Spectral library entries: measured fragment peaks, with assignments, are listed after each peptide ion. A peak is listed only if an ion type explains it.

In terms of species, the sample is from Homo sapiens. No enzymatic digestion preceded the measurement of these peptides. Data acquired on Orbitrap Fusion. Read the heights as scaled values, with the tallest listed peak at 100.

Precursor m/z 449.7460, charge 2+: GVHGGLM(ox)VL
86.096 31 L/I immonium
110.071 12 H immonium
129.102 3 a2+
132.102 16 y1+
195.088 3 int. HG
213.159 2 y2-H2O+
231.170 15 y2+
252.109 3 int. HGG
276.146 7 b3-H2O+
294.156 6 b3+
365.193 6 int. HGGL
375.170 2 int. GGLM(ox)
408.200 8 b5+
417.745 7 p-CH4SO++
440.739 2 p-H2O++
493.289 8 a6+
521.283 26 b6+
604.321 47 b7-CH4SO+
668.320 100 b7+
703.389 10 b8-CH4SO+
739.391 12 a8+
767.387 97 b8+
898.482 44 p+
Chance of being right: 99%

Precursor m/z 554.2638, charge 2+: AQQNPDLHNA
84.045 2 Q-NH3 immonium
101.072 2 Q immonium
110.072 5 H immonium
183.078 3 b2-NH3+
200.105 7 b2+
328.165 3 b3+
333.667 1 y6++
341.160 4 y3+
366.182 1 int. DLH
442.209 2 b4+
445.712 1 y8-H2O++
454.718 2 y8++
463.233 1 int. PDLH
509.744 1 b9++
649.299 1 y6-NH3+
666.330 14 y6+
780.372 5 y7+
890.424 1 y8-H2O+
891.405 5 y8-NH3+
908.431 9 y8+
1019.463 2 y9-NH3+
1107.531 100 p+
Chance of being right: 99%

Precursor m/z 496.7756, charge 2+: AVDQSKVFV
84.044 9 Q-NH3 immonium
84.081 10 K-NH3 immonium
101.071 13 Q immonium
118.086 18 y1+
120.081 100 F immonium
143.118 62 a2+
171.113 27 b2+
265.155 15 y2+
579.352 13 y5+
728.394 39 b7+
822.439 66 y7+
875.464 55 b8+
Chance of being right: 99%

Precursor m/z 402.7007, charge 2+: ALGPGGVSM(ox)
72.080 10 V immonium
86.096 67 L/I immonium
127.087 15 int. GP-CO
155.082 15 int. GP
157.134 84 a2+
166.053 55 y1+
185.129 40 b2+
189.087 21 y2-CH4SO+
212.103 24 int. GPG
235.075 12 y2-H2O+
242.150 11 b3+
253.086 71 y2+
269.125 14 int. GPGG
311.172 9 int. PGGV
352.154 6 y3+
453.246 11 b6+
466.198 7 y5+
524.320 11 a7+
534.305 9 b7-H2O+
552.316 38 b7+
563.250 27 y6+
602.260 11 y7-H2O+
620.272 100 y7+
621.336 10 b8-H2O+
639.348 14 b8+
804.394 12 p+
Chance of being right: 99%